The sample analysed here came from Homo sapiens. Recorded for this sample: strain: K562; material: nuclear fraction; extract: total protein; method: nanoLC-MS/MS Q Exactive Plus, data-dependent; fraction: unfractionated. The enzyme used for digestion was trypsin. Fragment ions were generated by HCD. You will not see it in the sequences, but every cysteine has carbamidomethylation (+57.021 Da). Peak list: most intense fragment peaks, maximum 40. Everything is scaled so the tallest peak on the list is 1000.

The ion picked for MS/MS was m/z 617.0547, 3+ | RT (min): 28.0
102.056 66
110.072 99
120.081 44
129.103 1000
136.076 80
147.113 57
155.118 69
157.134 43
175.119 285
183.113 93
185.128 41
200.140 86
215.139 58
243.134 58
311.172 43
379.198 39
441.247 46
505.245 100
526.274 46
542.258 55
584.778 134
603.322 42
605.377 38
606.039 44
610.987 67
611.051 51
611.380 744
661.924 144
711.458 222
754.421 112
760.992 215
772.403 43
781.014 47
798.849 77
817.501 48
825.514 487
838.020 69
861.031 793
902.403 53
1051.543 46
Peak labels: 175.119 -> y1, 661.924 -> y11++, 711.458 -> y12++, 760.992 -> y13++, 825.514 -> y14++, 861.031 -> y15++, 200.140 -> b2, 838.020 -> b15++, 183.113 -> b2-NH3, 311.172 -> b3-H2O, 611.051 -> p-H2O+++, 611.380 -> p-NH3+++, 102.056 -> Imm-E
Best candidate: KAEVVQVIRNPAKLKR
Assignment confidence: fairly high, 90%
Also possible: n/a
Calculated monoisotopic mass: 1848.1421 Da | Error: +0.1 ppm | Intensity explained: 56% | Stretches of unproven order: Q6-K15